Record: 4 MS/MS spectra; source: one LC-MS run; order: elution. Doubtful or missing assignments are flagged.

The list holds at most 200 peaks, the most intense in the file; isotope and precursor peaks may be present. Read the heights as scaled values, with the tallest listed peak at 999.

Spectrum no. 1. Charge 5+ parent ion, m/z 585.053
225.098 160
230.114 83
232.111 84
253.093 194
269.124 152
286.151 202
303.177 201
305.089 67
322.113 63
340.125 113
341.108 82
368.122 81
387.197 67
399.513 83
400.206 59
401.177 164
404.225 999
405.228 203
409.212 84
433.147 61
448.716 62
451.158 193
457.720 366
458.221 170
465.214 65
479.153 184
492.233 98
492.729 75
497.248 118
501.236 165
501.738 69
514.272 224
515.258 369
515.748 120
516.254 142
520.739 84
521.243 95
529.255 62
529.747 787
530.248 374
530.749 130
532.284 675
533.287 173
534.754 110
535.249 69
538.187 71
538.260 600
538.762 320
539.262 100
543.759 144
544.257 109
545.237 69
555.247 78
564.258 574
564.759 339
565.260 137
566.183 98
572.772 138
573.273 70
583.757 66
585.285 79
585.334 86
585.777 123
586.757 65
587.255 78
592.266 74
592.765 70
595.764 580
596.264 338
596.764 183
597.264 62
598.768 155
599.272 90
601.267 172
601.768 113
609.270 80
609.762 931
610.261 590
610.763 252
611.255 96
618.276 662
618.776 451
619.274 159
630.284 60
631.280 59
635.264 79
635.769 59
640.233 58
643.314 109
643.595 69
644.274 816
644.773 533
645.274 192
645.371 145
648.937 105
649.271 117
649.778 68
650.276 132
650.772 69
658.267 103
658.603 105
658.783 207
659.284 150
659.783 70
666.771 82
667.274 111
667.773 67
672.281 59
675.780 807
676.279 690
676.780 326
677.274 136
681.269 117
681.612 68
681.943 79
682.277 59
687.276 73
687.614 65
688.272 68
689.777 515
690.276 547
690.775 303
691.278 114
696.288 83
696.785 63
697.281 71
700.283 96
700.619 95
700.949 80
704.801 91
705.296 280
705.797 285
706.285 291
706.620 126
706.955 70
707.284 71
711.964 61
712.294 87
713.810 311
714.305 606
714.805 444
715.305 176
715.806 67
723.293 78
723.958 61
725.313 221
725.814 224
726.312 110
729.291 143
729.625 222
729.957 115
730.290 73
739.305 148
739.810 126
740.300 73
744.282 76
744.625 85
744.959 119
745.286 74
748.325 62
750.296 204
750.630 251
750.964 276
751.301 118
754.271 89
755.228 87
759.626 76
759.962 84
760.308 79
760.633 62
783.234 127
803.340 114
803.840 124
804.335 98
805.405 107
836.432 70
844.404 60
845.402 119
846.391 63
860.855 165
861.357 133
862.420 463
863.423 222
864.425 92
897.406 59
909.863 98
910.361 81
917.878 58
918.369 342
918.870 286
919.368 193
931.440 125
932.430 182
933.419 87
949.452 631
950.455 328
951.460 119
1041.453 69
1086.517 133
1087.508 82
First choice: ERDLERDSGC(cam)C(cam)VQN(deam)DHSGC(cam)IQTQR
Conf.: 0.90
Competing matches: ERDLERDSGC(cam)C(cam)VQ(deam)NDHSGC(cam)IQTQR (0.05)
Formula: C111H181N41O46S3; Calculated mass: 2920.2247 Da; Residues the ladder does not order: E1-R2, L4-R6, Q23-R24
Fragment annotation (first sequence): 225.098 int(HS), 230.114 int(QT), 253.093 int(DH), 269.124 b2-NH3, 286.151 b2, 303.177 y2, 305.089 int(SGC(cam)), 322.113 int(DHS-H2O), 340.125 int(DHS), 368.122 int(N(deam)DH), 387.197 y3-NH3, 400.206 b6++, 401.177 b3, 404.225 y3, 405.228 y3 isotope, 448.716 b7-H2O++, 457.720 b7++, 458.221 b7++ isotope, 492.233 b8-H2O++, 501.236 b8++, 501.738 b8++ isotope, 514.272 y4-H2O, 515.258 y4-NH3, 520.739 b9-H2O++, 521.243 b9-H2O++ isotope, 529.747 b9++, 530.248 b9++ isotope, 530.749 b9++ 2nd isotope, 532.284 y4, 533.287 y4 isotope, 534.754 y9-H2O++, 535.249 y9-NH3++, 543.759 y9++, 544.257 y9++ isotope, 592.266 y10-H2O++, 592.765 y10-H2O++ isotope, 601.267 y10++, 601.768 y10++ isotope, 609.762 b10++, 610.261 b10++ isotope, 610.763 b10++ 2nd isotope, 645.371 y5, 650.276 y11-NH3++, 650.772 y11-NH3++ isotope, 658.267 b16+++, 658.603 b16+++ isotope, 658.783 y11++, 659.284 y11++ isotope, 659.783 y11++ 2nd isotope, 681.269 b11-NH3++, 687.276 b17+++, 687.614 b17+++ isotope, 689.777 b11++, 690.276 b11++ isotope, 690.775 b11++ 2nd isotope, 691.278 b11++ 3rd isotope, 706.285 b18+++, 706.620 b18+++ isotope, 706.955 b18+++ 2nd isotope, 707.284 b18+++ 3rd isotope, 713.810 y12-H2O++, 714.305 y12-NH3++, 714.805 y12-NH3++ isotope, 715.305 y12-NH3++ 2nd isotope, 715.806 y12-NH3++ 3rd isotope, 739.305 b12++, 739.810 b12++ isotope, 759.626 b19+++, 759.962 b19+++ isotope, 803.340 b13++, 803.840 b13++ isotope, 804.335 b13++ 2nd isotope, 805.405 y6, 844.404 y7-H2O, 860.855 b14++, 861.357 b14++ isotope, 862.420 y7, 863.423 y7 isotope, 864.425 y7 2nd isotope, 897.406 b7-NH3, 909.863 b15-NH3++, 910.361 b15-NH3++ isotope, 918.369 b15++, 918.870 b15++ isotope, 919.368 b15++ 2nd isotope, 931.440 y8-H2O, 932.430 y8-NH3, 949.452 y8, 950.455 y8 isotope, 951.460 y8 2nd isotope, 1041.453 b9-NH3, 1086.517 y9

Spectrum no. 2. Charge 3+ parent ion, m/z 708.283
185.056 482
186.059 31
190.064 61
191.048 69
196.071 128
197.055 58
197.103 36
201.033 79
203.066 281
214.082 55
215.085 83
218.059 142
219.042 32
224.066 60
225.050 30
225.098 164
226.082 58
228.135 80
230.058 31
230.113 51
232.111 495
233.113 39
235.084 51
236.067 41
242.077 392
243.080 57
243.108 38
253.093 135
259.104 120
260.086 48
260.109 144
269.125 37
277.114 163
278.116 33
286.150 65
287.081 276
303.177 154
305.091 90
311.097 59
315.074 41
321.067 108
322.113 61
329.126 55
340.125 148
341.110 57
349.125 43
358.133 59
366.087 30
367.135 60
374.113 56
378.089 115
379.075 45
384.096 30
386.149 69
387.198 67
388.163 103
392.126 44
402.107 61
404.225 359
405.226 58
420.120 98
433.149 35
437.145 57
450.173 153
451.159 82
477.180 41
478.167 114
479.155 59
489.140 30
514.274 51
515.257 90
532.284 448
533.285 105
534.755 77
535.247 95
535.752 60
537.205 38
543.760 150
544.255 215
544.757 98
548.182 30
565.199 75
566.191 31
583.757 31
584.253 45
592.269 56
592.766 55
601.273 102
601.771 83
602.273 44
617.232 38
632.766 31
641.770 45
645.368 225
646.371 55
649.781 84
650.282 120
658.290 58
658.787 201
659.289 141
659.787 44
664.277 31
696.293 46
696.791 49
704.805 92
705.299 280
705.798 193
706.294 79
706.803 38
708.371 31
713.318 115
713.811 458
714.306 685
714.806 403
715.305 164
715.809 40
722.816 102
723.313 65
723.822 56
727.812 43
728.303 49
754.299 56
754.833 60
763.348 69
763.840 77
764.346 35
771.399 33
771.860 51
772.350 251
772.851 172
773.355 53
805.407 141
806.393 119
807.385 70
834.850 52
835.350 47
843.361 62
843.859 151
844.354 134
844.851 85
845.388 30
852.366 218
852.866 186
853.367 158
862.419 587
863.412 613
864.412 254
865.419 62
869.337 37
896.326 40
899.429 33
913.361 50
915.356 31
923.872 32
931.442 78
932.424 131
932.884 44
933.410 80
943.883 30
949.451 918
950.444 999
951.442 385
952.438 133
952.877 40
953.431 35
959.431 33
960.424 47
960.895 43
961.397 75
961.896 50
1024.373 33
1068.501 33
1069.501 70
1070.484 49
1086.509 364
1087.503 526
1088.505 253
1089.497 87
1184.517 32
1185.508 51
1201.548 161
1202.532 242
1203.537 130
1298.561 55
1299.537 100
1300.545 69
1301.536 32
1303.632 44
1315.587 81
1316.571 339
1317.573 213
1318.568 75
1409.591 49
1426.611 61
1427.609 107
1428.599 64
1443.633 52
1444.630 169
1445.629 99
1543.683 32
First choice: DSGC(cam)C(cam)VQN(deam)DHSGC(cam)IQTQR
Conf.: 0.95
Competing matches: none
Formula: C79H127N29O34S3; Calculated mass: 2121.8262 Da; Residues the ladder does not order: D1-S2, Q17-R18
Fragment annotation: 185.056 b2-H2O, 186.059 b2-H2O isotope, 190.064 int(GC(cam)-CO), 197.103 int(HS-CO), 203.066 b2, 218.059 int(GC(cam)), 225.098 int(HS), 228.135 int(VQ), 230.113 int(QT), 232.111 int(C(cam)V-CO), 233.113 int(C(cam)V-CO) isotope, 242.077 b3-H2O, 243.080 b3-H2O isotope, 253.093 int(DH), 260.086 b3, 260.109 int(C(cam)V), 286.150 y2-NH3, 287.081 int(SGC(cam)-H2O), 303.177 y2, 305.091 int(SGC(cam)), 321.067 int(C(cam)C(cam)), 322.113 int(DHS-H2O), 340.125 int(DHS), 378.089 int(GC(cam)C(cam)), 387.198 y3-NH3, 388.163 int(C(cam)VQ), 392.126 a4, 402.107 b4-H2O, 404.225 y3, 405.226 y3 isotope, 420.120 b4, 514.274 y4-H2O, 515.257 y4-NH3, 532.284 y4, 533.285 y4 isotope, 534.755 y9-H2O++, 535.247 y9-NH3++, 535.752 y9-NH3++ isotope, 543.760 y9++, 592.269 y10-H2O++, 592.766 y10-H2O++ isotope, 601.273 y10++, 601.771 y10++ isotope, 602.273 y10++ 2nd isotope, 645.368 y5, 646.371 y5 isotope, 649.781 y11-H2O++, 650.282 y11-H2O++ isotope, 658.787 y11++, 659.289 y11++ isotope, 659.787 y11++ 2nd isotope, 713.811 y12-H2O++, 714.306 y12-NH3++, 714.806 y12-NH3++ isotope, 715.305 y12-NH3++ 2nd isotope, 715.809 y12-NH3++ 3rd isotope, 722.816 y12++, 723.313 y12++ isotope, 763.348 y13-H2O++, 763.840 y13-NH3++, 764.346 y13-NH3++ isotope, 772.350 y13++, 772.851 y13++ isotope, 773.355 y13++ 2nd isotope, 805.407 y6, 843.361 y14-H2O++, 843.859 y14-NH3++, 844.354 y14-NH3++ isotope, 844.851 y14-NH3++ 2nd isotope, 845.388 y7-NH3, 852.366 y14++, 852.866 y14++ isotope, 853.367 y14++ 2nd isotope, 862.419 y7, 923.872 y15-NH3++, 931.442 y8-H2O, 932.424 y8-NH3, 949.451 y8, 960.895 y16++, 961.397 y16++ isotope, 961.896 y16++ 2nd isotope, 1068.501 y9-H2O, 1086.509 y9, 1184.517 y10-NH3, 1201.548 y10, 1298.561 y11-H2O, 1299.537 y11-NH3, 1300.545 y11-NH3 isotope, 1316.571 y11, 1317.573 y11 isotope, 1318.568 y11 2nd isotope, 1426.611 y12-H2O, 1427.609 y12-NH3, 1444.630 y12, 1445.629 y12 isotope, 1543.683 y13

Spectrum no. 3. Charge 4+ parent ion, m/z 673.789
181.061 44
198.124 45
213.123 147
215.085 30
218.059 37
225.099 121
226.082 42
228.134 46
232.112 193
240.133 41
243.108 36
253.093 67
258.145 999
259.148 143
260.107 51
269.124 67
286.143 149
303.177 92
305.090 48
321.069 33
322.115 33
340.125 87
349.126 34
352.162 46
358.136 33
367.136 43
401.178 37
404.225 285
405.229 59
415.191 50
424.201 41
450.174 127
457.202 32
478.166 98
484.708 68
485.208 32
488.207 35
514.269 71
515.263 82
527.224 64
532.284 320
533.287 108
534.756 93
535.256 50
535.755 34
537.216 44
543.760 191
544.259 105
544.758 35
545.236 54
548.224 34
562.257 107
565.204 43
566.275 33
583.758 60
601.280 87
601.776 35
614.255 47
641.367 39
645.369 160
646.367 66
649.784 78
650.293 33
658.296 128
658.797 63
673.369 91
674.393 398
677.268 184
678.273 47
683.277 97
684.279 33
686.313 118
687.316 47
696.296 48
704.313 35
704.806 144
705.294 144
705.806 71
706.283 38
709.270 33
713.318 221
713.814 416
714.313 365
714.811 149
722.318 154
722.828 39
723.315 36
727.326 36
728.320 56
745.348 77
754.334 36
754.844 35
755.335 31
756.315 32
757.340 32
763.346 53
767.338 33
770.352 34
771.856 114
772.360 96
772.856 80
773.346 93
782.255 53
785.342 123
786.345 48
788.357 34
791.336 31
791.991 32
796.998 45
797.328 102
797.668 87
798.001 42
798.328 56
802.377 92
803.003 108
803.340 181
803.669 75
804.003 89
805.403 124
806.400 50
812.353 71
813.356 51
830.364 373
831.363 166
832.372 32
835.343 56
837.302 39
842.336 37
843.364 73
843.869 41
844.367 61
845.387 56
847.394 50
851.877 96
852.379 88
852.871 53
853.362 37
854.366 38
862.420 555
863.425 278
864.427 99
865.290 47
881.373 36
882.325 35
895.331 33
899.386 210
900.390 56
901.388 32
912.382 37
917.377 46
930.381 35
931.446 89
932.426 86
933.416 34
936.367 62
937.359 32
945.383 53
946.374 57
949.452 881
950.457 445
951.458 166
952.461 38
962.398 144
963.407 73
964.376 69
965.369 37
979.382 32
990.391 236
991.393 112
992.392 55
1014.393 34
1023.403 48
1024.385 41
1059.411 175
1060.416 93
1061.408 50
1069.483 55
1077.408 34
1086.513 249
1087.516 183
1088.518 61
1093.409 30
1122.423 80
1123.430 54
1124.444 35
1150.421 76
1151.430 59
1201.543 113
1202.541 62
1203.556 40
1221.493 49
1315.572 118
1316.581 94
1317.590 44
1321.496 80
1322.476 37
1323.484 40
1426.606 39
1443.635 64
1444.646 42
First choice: (cam)-DLERDSGC(cam)C(cam)VQNDHSGC(cam)IQTQR
Conf.: 0.70
Competing matches: none
Fragment annotation: 218.059 int(GC(cam)), 225.099 int(HS), 228.134 int(VQ), 232.112 int(C(cam)V-CO), 243.108 int(QN), 253.093 int(DH), 258.145 a2, 259.148 a2 isotope, 260.107 int(C(cam)V), 286.143 b2, 303.177 y2, 305.090 int(SGC(cam)), 321.069 int(C(cam)C(cam)), 322.115 int(DHS-H2O), 340.125 int(DHS), 358.136 int(QND), 367.136 int(NDH), 401.178 y10+++, 404.225 y3, 405.229 y3 isotope, 457.202 int(VQND), 488.207 int(ERDS), 514.269 y4-H2O, 515.263 y4-NH3, 532.284 y4, 533.287 y4 isotope, 534.756 y9-H2O++, 535.256 y9-H2O++ isotope, 535.755 y9-H2O++ 2nd isotope, 543.760 y9++, 544.259 y9++ isotope, 544.758 y9++ 2nd isotope, 601.280 y10++, 601.776 y10++ isotope, 645.369 y5, 646.367 y5 isotope, 649.784 y11-NH3++, 658.296 y11++, 658.797 y11++ isotope, 686.313 b5, 687.316 b5 isotope, 713.318 y12-H2O++, 713.814 y12-NH3++, 714.313 y12-NH3++ isotope, 714.811 y12-NH3++ 2nd isotope, 722.318 y12++, 745.348 a6, 756.315 b6-NH3, 763.346 y13-NH3++, 771.856 y13++, 772.360 y13++ isotope, 772.856 y13++ 2nd isotope, 773.346 b6, 797.328 b20+++, 797.668 b20+++ isotope, 798.001 b20+++ 2nd isotope, 803.003 y20+++, 803.340 y20+++ isotope, 803.669 y20+++ 2nd isotope, 804.003 y20+++ 3rd isotope, 805.403 y6, 806.400 y6 isotope, 812.353 b7-H2O, 813.356 b7-H2O isotope, 830.364 b7, 831.363 b7 isotope, 832.372 b7 2nd isotope, 843.364 y14-NH3++, 843.869 y14-NH3++ isotope, 844.367 y14-NH3++ 2nd isotope, 845.387 y7-NH3, 851.877 y14++, 852.379 y14++ isotope, 862.420 y7, 863.425 y7 isotope, 864.427 y7 2nd isotope, 931.446 y8-H2O, 932.426 y8-NH3, 949.452 y8, 950.457 y8 isotope, 951.458 y8 2nd isotope, 952.461 y8 3rd isotope, 962.398 a8, 963.407 a8 isotope, 990.391 b8, 991.393 b8 isotope, 992.392 b8 2nd isotope, 1024.385 b17++, 1069.483 y9-NH3, 1086.513 y9, 1087.516 y9 isotope, 1088.518 y9 2nd isotope, 1122.423 a9, 1123.430 a9 isotope, 1150.421 b9, 1151.430 b9 isotope, 1201.543 y10, 1202.541 y10 isotope, 1315.572 y11, 1316.581 y11 isotope, 1317.590 y11 2nd isotope, 1426.606 y12-NH3, 1443.635 y12, 1444.646 y12 isotope

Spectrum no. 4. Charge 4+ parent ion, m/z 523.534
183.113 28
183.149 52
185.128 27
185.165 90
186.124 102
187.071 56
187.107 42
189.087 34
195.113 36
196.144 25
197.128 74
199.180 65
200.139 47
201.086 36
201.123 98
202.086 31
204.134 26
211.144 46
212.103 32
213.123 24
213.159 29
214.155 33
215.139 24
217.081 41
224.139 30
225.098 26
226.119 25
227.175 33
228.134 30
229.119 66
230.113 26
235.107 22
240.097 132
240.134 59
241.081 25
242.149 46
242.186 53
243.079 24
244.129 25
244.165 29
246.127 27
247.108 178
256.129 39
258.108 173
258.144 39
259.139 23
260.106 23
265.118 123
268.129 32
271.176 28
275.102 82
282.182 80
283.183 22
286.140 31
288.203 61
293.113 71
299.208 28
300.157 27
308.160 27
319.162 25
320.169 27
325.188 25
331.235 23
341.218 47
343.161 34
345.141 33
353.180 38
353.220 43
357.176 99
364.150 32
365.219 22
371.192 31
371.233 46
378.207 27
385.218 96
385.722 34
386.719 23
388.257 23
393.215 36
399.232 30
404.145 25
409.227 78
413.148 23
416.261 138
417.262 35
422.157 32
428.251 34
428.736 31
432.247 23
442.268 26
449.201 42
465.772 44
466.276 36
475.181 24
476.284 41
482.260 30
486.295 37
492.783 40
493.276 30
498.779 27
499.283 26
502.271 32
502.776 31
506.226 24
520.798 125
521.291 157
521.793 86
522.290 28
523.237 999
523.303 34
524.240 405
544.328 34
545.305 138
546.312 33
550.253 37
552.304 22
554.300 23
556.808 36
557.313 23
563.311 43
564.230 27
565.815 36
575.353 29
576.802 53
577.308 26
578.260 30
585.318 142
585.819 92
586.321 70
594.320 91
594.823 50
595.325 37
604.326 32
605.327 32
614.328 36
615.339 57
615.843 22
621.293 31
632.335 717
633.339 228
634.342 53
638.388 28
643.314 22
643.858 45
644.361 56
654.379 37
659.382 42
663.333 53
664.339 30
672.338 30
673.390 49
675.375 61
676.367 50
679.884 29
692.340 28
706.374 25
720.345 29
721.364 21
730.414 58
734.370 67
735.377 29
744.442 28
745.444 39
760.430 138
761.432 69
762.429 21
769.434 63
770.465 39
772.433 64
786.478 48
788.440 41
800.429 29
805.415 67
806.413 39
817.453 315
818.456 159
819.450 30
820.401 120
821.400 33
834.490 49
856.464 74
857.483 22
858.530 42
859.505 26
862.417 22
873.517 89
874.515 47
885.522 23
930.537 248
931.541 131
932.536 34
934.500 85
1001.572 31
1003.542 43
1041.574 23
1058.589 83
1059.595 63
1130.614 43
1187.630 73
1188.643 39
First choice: LKEYEAAVEQLK(cam)SEQIR
Conf.: 0.90
Competing matches: none
Formula: C91H151N25O31; Calculated mass: 2090.1008 Da; Residues the ladder does not order: L1-K2, Y4-E5, I16-R17
Fragment annotation: 242.149 int(AAV), 242.186 b2, 259.139 b4-NH3++, 271.176 y2-NH3, 288.203 y2, 300.157 int(AVE), 308.160 y5-NH3++, 345.141 int(SEQ), 353.180 int(EQL-H2O), 353.220 b3-H2O, 357.176 int(VEQ), 364.150 int(YEA), 371.192 int(EQL), 371.233 b3, 399.232 y3-NH3, 404.145 int(EYE-H2O), 409.227 y6++, 416.261 y3, 417.262 y3 isotope, 422.157 int(EYE), 465.772 y7++, 466.276 y7++ isotope, 520.798 y8-H2O++, 521.291 y8-NH3++, 521.793 y8-NH3++ isotope, 522.290 y8-NH3++ 2nd isotope, 545.305 y4, 546.312 y4 isotope, 550.253 int(KEYE), 585.318 y9-H2O++, 585.819 y9-H2O++ isotope, 586.321 y9-H2O++ 2nd isotope, 594.320 y9++, 594.823 y9++ isotope, 595.325 y9++ 2nd isotope, 614.328 y5-H2O, 632.335 y5, 633.339 y5 isotope, 634.342 y5 2nd isotope, 643.858 y10++, 644.361 y10++ isotope, 663.333 b5, 664.339 b5 isotope, 706.374 y12-NH3++, 734.370 b6, 735.377 b6 isotope, 800.429 y6-NH3, 805.415 b7, 806.413 b7 isotope, 817.453 y6, 818.456 y6 isotope, 930.537 y7, 931.541 y7 isotope, 932.536 y7 2nd isotope, 1041.574 y8-NH3, 1058.589 y8, 1059.595 y8 isotope, 1187.630 y9, 1188.643 y9 isotope

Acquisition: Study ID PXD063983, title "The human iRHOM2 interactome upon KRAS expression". Sample source (organism): Homo sapiens. Sample details: material: cells (anti-HA immunoprecipitate); genotype: HA-iRhom2 wild type; treatment: GFP control; medium: DMEM high glucose with 10% FBS; extract: anti-HA pull-down, on-bead tryptic digest. Enzymatic digestion was performed using trypsin. The fragmentation method was HCD, and the measurements were made on Q Exactive.